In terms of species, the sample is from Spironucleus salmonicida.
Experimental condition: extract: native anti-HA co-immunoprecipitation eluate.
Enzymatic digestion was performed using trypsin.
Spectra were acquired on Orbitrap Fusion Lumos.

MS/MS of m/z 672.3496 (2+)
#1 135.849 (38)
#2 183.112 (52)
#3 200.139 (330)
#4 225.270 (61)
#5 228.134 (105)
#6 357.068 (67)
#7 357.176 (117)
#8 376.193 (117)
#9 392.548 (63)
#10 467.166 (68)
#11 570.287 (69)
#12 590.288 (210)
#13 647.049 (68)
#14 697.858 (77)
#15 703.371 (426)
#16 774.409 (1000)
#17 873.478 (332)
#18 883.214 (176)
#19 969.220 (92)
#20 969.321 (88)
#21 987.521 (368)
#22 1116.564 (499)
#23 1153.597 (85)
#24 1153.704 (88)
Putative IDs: {"NLENVAIVDNSR": "very high, 99%"}
Chemical formula: C55H94N18O21
Calculated monoisotopic mass: 1342.6841 Da
Mass error: +0.4 ppm
Species: Spironucleus salmonicida
Measured neutral mass: 1342.685 Da
Fragment annotation:
a2 200.139
b2 228.134
b3 357.176
y3 376.193
b5 570.287
y5 590.288
y6 703.371
y7 774.409
y8 873.478
y9 987.521
y10 1116.564